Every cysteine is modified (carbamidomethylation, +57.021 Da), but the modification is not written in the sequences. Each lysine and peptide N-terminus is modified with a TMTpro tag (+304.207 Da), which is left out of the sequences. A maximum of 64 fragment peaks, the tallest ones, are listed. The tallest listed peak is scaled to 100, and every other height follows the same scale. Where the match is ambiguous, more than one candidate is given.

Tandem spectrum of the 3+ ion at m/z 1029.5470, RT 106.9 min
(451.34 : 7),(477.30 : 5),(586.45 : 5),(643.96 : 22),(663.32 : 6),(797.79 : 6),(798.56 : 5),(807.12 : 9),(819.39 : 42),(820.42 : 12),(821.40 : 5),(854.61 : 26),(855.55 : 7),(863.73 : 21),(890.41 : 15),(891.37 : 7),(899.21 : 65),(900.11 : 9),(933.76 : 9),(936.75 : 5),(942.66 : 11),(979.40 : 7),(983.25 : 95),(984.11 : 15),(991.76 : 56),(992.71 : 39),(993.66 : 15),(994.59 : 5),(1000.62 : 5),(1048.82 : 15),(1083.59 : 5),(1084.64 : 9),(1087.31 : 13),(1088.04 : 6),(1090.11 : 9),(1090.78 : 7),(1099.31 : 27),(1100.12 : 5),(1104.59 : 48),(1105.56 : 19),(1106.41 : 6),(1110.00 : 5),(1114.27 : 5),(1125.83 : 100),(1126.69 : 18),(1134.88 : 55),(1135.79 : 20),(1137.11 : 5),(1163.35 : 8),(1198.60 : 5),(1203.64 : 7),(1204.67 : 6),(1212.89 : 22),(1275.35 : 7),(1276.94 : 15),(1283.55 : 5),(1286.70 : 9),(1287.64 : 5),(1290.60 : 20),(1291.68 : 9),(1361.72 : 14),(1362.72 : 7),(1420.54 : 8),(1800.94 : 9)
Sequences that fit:
1. SHEILSISDPQTLASVLTAGVQSSLND	99%
Mods: only the fixed ones
Chemical formula: C126[13C]7H221N33[15N]2O48
Backbone bonds with an ion: 15 of 26
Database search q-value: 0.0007
Measured neutral mass: 3085.619 Da
Order taken from the database: S1-I7, P10-T12, S23-L25, N26-D27
Matched peaks: 586.45 is b8++; 643.96 is b9++; 663.32 is y6+; 807.12 is b12++; 819.39 is y8+; 820.42 is y8+ M+1; 854.61 is b13-H2O++; 863.73 is b13++; 890.41 is y9+; 891.37 is y9+ M+1; 899.21 is b14++; 933.76 is b15-H2O++; 942.66 is b15++; 983.25 is b16-H2O++; 991.76 is b16++; 1048.82 is b17++; 1084.64 is b7+; 1090.11 is b18-H2O++; 1099.31 is b18++; 1104.59 is y11+; 1105.56 is y11+ M+1; 1125.83 is b19-H2O++; 1134.88 is b19++; 1163.35 is b20++; 1203.64 is y12+; 1204.67 is y12+ M+1; 1212.89 is b21++; 1276.94 is b22++; 1286.70 is b9+; 1287.64 is b9+ M+1; 1290.60 is y13+; 1291.68 is y13+ M+1; 1361.72 is y14+; 1362.72 is y14+ M+1; 1420.54 is b25++; 1800.94 is y18+

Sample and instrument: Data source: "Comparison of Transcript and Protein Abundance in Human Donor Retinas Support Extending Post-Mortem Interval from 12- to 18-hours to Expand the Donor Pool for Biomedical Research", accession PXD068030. Species: Homo sapiens. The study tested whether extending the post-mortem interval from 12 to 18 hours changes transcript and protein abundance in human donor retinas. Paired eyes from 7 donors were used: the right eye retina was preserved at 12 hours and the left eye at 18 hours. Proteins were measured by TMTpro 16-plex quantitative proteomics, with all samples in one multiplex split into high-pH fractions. Digestion was done with trypsin. Instrument: Orbitrap Eclipse (fragmentation by CID). Low-resolution MS/MS; allow 0.5 m/z on fragment masses.